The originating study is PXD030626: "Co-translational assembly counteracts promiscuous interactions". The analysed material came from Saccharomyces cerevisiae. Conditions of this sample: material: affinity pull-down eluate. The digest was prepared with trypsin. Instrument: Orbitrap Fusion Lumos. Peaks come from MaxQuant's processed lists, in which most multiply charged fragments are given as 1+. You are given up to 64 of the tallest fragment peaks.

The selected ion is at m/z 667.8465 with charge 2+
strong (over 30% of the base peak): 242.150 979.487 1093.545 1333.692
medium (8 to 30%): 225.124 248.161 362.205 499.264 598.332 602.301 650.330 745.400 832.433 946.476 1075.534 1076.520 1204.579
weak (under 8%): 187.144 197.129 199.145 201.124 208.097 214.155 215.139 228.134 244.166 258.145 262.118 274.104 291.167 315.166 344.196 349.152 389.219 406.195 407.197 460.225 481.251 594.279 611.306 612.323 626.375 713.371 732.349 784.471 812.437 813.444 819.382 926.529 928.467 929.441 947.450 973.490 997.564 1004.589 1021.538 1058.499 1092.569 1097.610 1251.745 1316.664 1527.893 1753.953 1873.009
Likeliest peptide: LQFNSFVHSQK
Estimated probability: 0.99
Calculated mass: 1333.6779 Da | Precursor error: +0.4 ppm | Explained intensity: 60% | Backbone bonds with an ion: 8 of 10 | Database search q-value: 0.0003 | Source protein: Nucleoporin NUP82 (NUP82, P40368) | Measured neutral mass: 1333.678 Da | Residues the ladder does not order: S9-K11
Annotated peaks: 214.16 is a2, 225.12 is b2-NH3, 242.15 is b2, 258.15 is y2-NH3, 262.12 is int(FN), 344.20 is y3-H2O, 349.15 is int(FNS), 362.21 is y3, 389.22 is b3, 481.25 is y4-H2O, 499.26 is y4, 598.33 is y5, 602.30 is y10-H2O++, 611.31 is y10++, 745.40 is y6, 832.43 is y7, 928.47 is y8-H2O, 929.44 is y8-NH3, 946.48 is y8, 973.49 is b8, 1075.53 is y9-H2O, 1076.52 is y9-NH3, 1093.55 is y9, 1204.58 is y10-NH3